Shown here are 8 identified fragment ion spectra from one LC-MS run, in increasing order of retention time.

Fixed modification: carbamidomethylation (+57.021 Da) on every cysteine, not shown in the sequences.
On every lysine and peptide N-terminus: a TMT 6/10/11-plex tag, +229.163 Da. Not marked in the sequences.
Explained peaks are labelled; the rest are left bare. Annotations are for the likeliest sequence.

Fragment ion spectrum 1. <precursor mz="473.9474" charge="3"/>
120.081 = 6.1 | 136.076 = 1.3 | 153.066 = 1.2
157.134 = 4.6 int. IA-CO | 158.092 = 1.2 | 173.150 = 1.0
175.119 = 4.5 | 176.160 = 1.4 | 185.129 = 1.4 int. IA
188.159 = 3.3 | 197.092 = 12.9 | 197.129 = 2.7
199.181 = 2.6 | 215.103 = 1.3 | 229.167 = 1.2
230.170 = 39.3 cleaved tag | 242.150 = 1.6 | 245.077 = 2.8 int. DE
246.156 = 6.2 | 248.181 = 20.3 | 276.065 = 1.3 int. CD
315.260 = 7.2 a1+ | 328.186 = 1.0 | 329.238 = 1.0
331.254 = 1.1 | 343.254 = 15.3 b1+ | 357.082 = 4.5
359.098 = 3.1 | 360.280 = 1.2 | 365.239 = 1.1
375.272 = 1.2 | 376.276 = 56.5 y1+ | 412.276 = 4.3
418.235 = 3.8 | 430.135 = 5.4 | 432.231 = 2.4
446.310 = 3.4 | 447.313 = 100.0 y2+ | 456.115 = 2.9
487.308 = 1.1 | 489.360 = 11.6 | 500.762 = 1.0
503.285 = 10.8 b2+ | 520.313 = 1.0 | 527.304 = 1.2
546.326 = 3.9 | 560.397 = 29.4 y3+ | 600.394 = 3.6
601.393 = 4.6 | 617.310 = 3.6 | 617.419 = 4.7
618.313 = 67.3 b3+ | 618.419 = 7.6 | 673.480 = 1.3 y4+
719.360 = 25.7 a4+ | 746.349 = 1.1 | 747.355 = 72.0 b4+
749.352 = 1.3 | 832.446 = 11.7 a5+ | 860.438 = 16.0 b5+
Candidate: ICDELIAK
Assignment confidence: 0.99
Alternative assignments: none in contention

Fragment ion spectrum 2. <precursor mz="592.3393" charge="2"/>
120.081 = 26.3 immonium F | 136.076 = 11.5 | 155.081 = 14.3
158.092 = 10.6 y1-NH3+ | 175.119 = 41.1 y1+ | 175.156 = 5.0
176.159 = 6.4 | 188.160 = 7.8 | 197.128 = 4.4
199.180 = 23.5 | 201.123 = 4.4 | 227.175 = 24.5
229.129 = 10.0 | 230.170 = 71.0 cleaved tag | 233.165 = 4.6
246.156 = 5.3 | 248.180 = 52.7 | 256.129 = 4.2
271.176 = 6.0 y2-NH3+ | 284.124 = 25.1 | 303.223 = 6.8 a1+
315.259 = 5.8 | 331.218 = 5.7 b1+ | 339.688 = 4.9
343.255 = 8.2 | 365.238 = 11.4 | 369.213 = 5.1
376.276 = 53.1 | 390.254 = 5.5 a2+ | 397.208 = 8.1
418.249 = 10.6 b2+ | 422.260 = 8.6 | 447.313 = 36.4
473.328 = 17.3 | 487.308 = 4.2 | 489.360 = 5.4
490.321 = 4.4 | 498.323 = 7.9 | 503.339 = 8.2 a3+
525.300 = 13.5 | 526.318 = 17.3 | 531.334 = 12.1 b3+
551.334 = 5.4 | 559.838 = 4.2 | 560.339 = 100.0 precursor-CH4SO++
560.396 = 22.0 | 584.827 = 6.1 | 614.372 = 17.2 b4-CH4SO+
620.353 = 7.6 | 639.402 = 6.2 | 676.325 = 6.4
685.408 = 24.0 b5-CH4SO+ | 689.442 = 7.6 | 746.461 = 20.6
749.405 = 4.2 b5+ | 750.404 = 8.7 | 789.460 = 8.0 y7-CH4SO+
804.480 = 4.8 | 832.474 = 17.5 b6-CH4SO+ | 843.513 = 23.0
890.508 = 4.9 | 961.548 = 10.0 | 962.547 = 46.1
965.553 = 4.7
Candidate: TSLM[Oxidation]AFLR
Assignment confidence: 0.90
Alternative assignments: none in contention

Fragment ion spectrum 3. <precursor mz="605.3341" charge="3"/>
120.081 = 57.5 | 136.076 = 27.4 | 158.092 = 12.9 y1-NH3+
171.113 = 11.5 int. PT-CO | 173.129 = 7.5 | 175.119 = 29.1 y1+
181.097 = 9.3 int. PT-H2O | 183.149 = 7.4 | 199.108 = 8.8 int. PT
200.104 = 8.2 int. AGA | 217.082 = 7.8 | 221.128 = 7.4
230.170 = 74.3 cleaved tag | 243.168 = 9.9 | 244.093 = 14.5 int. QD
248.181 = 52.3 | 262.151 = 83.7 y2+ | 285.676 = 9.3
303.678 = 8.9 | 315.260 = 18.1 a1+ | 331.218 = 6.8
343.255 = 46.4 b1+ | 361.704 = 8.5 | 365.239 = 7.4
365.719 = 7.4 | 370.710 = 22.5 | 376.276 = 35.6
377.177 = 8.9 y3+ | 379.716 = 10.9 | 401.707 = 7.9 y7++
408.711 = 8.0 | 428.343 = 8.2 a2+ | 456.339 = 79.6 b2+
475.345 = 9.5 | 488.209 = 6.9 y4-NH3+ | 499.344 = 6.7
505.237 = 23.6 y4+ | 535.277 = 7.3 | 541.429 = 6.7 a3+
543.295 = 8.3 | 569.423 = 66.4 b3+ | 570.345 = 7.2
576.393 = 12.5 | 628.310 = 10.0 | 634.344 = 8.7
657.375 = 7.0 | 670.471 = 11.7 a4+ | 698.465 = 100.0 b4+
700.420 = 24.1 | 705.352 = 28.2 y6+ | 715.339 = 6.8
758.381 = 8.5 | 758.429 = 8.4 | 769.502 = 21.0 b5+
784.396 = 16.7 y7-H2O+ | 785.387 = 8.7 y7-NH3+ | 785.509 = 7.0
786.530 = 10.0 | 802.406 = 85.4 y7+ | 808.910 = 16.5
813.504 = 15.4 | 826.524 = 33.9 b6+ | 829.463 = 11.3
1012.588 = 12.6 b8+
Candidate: LLLEAGADPTVQDSR
Assignment confidence: 0.99
Alternative assignments: none in contention

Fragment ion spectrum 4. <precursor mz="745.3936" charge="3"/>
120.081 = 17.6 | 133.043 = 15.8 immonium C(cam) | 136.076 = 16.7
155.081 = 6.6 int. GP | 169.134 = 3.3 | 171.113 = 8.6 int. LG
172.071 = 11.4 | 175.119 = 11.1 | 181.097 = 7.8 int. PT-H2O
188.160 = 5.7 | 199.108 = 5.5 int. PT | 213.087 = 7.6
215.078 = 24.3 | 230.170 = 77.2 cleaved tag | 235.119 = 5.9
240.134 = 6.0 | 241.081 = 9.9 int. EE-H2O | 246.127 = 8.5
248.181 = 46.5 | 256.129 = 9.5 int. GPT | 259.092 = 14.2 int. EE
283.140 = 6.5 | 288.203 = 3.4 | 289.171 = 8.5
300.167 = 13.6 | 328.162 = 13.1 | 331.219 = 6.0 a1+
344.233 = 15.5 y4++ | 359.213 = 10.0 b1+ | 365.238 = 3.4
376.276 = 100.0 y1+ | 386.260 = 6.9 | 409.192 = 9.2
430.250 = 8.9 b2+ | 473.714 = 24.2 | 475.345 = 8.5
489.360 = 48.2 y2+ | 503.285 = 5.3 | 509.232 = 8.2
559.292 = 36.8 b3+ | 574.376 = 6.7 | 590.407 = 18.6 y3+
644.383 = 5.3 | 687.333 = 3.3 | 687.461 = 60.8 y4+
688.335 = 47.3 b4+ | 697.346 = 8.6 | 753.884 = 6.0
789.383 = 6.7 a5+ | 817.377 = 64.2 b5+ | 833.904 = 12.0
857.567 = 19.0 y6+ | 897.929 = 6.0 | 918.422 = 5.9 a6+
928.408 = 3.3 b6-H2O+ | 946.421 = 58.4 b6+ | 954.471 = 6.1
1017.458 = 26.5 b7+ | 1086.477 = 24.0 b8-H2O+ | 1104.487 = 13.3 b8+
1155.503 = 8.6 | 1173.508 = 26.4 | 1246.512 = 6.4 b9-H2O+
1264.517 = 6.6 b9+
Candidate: EAEEEEASCLLGPTLK
Assignment confidence: 0.99
Alternative assignments: none in contention

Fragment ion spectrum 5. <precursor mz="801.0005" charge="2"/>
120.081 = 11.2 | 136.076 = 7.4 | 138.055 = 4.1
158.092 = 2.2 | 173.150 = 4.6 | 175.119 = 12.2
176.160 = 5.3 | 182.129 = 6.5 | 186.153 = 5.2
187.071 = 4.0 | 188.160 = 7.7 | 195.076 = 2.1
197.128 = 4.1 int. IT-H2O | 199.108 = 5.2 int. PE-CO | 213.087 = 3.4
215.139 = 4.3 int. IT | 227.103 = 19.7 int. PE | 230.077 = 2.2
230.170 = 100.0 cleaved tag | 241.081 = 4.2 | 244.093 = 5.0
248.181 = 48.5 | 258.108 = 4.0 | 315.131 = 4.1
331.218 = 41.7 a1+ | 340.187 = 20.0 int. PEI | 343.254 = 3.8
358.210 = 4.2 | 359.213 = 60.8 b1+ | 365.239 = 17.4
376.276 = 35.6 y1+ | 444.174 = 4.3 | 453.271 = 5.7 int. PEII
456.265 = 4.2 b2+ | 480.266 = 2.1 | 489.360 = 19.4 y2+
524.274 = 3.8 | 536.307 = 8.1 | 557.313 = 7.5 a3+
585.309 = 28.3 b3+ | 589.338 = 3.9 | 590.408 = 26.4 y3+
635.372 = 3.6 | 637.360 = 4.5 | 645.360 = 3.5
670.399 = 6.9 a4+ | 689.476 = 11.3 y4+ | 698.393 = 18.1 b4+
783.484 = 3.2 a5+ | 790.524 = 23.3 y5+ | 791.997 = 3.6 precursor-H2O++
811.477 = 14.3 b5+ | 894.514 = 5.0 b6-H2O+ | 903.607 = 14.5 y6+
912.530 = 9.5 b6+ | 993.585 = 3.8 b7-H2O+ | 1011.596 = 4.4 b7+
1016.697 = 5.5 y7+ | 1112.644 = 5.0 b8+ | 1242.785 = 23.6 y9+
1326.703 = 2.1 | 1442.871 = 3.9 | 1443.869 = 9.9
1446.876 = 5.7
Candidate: EPEIITVTLK
Assignment confidence: 0.99
Alternative assignments: none in contention

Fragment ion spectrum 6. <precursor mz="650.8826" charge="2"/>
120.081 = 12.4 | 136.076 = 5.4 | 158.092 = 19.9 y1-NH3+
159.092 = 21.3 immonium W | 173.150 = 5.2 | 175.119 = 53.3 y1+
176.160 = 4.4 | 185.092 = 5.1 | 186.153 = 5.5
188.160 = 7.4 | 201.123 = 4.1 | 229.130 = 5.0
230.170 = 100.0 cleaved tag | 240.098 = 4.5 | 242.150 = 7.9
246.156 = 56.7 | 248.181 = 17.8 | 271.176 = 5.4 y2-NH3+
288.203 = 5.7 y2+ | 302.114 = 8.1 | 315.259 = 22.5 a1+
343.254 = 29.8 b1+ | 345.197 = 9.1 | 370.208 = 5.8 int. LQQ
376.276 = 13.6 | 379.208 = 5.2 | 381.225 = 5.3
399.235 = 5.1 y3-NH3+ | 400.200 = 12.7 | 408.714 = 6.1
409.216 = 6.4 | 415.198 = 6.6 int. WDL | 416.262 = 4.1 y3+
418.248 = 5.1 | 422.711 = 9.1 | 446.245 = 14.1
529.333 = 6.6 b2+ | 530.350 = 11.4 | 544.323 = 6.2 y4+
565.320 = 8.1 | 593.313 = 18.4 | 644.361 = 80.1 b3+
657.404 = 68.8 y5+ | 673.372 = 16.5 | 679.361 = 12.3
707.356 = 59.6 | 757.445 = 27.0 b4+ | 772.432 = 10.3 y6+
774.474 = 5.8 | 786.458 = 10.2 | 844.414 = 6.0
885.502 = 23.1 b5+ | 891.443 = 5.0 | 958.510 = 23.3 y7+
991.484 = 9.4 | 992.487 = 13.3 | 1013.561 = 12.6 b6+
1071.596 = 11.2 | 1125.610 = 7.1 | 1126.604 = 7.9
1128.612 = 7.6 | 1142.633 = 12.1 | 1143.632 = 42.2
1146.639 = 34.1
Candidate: LWDLQQLR
Assignment confidence: 0.99
Alternative assignments: none in contention

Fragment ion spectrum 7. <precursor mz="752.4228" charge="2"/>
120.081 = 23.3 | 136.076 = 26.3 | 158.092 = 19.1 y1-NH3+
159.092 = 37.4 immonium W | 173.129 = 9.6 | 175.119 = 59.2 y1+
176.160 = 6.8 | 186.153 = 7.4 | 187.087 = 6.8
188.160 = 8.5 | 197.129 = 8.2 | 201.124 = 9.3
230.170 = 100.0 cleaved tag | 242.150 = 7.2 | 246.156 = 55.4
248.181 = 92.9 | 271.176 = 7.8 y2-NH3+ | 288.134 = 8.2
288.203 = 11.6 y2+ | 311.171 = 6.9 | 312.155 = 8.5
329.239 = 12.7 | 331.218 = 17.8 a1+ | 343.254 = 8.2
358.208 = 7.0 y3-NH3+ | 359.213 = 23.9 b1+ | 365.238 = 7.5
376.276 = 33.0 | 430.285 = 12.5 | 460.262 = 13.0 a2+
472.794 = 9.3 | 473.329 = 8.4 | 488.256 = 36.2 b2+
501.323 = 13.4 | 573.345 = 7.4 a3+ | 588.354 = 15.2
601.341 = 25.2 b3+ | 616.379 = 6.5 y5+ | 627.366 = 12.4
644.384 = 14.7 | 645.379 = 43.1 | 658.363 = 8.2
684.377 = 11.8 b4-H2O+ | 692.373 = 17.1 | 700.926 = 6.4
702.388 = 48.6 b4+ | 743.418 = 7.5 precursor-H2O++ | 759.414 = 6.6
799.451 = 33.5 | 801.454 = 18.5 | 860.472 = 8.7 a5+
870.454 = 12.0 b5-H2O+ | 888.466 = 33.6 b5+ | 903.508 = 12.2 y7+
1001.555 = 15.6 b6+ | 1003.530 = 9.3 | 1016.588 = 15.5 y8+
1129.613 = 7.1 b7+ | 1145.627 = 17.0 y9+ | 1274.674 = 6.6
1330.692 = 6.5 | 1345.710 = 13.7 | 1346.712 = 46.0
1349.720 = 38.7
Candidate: EELTWLQSLR
Assignment confidence: 0.99
Alternative assignments: none in contention

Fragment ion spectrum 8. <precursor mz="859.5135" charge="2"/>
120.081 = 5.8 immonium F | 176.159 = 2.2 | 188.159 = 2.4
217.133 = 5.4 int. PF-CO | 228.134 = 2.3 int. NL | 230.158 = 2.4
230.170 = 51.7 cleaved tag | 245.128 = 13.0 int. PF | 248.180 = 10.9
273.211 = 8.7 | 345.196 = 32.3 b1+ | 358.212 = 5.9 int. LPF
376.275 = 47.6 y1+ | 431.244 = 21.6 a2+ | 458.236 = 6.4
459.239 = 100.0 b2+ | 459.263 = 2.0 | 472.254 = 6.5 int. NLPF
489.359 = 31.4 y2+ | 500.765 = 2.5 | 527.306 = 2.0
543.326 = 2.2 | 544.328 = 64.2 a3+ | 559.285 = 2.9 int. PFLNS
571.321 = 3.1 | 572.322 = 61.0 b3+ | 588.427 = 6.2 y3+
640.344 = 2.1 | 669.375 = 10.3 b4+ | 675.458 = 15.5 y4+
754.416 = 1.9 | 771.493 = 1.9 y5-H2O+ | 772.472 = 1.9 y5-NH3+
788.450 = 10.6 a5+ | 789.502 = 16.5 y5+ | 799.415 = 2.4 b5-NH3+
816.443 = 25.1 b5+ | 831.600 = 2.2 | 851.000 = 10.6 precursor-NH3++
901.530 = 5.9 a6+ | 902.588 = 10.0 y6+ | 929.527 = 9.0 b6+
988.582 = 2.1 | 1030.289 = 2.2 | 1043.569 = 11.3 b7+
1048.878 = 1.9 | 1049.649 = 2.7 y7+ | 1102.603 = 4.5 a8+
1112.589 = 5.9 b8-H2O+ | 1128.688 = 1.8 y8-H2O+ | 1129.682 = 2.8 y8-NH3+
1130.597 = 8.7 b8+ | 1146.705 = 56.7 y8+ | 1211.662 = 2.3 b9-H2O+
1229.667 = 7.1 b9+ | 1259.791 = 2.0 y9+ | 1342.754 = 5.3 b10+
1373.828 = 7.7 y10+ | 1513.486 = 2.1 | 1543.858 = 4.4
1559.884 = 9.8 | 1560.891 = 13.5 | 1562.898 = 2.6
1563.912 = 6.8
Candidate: DNLPFLNSVLK
Assignment confidence: 0.99
Alternative assignments: none in contention

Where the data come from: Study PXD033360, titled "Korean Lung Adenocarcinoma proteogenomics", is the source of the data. Sample source (organism): Homo sapiens. The sample: material: lung tissue; clinical group: never-smoker lung adenocarcinoma without EGFR or ALK alteration; extract: tryptic peptides, high-pH reversed-phase fraction, global proteome; fraction: 19. Proteolysis was carried out with trypsin. Peptides were fragmented with HCD and the spectra were recorded on Q Exactive.